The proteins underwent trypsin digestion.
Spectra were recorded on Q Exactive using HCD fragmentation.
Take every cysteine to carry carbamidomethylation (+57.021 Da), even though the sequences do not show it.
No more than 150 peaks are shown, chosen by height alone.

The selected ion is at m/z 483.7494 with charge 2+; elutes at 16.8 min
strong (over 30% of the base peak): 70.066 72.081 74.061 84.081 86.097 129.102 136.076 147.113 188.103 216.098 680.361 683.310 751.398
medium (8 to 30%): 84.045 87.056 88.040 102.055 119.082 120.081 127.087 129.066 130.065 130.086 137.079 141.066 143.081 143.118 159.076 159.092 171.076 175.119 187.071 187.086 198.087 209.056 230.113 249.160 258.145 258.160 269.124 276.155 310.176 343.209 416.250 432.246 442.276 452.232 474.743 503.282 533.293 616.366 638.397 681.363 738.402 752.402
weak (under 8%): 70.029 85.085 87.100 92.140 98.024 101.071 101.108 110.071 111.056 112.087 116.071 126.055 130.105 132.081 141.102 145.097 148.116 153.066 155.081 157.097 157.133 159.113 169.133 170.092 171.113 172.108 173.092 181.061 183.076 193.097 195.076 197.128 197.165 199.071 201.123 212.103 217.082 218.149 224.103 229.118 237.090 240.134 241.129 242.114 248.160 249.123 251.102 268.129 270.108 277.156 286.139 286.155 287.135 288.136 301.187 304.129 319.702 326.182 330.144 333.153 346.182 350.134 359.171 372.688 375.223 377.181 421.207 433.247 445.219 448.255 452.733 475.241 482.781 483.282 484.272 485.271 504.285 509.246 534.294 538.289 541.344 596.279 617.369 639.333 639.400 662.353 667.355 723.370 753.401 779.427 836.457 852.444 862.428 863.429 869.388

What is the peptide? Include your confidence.
NTAFTGVEK
Confidence: firm, 99%

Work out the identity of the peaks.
{"72.081": "V immonium", "74.061": "T immonium", "84.045": "E-H2O immonium", "84.081": "K-NH3 immonium", "85.085": "K-NH3 immonium 13C", "87.056": "a1", "101.108": "K immonium", "102.055": "E immonium", "120.081": "F immonium", "129.102": "y1-H2O", "130.086": "y1-NH3", "130.105": "y1-H2O 13C", "147.113": "y1", "148.116": "y1 13C", "188.103": "a2", "198.087": "b2-H2O", "199.071": "b2-NH3", "216.098": "b2", "258.145": "y2-H2O", "268.129": "int GVE-H2O", "269.124": "b3-H2O", "270.108": "b3-NH3", "276.155": "y2", "277.156": "y2 13C", "286.139": "int GVE", "287.135": "b3", "375.223": "y3", "377.181": "int AFTG", "421.207": "int TAFT", "432.246": "y4", "433.247": "y4 13C", "474.743": "prec-H2O++", "475.241": "prec-H2O++ 13C", "533.293": "y5", "534.294": "y5 13C", "662.353": "y6-H2O", "680.361": "y6", "681.363": "y6 13C", "751.398": "y7", "752.402": "y7 13C", "753.401": "y7 13C2", "852.444": "y8"}

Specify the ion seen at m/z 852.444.
m/z 852.444 is y8: the last 8 residues (TAFTGVEK), charge 1+.